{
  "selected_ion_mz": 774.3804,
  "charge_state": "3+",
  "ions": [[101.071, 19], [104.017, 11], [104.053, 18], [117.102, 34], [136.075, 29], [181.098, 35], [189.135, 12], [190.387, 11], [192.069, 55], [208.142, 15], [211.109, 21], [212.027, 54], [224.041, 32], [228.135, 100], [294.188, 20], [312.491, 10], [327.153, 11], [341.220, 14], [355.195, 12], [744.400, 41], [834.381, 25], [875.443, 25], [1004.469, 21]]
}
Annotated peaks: 228.135: int AVG | 744.400: y6 | 136.075: Imm-Y | 834.381: b8 | 875.443: y7 | 1004.469: y8 | 101.071: Imm-Q | 104.053: Imm-M | 355.195: int PSAV
Top hit: MPSAVGYQPTLATEMGQLQE[Methyl]R (prob. 25%); else MPSAVGYQPTLATEMGQLQER[Methyl] (prob. 15%); else none of these (prob. 60%)

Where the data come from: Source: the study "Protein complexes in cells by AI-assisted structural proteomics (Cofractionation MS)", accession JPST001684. Species sampled: Bacillus subtilis subsp. subtilis str. 168. Recorded for this sample: strain: 168. Digest: trypsin. Spectra were acquired on Q Exactive.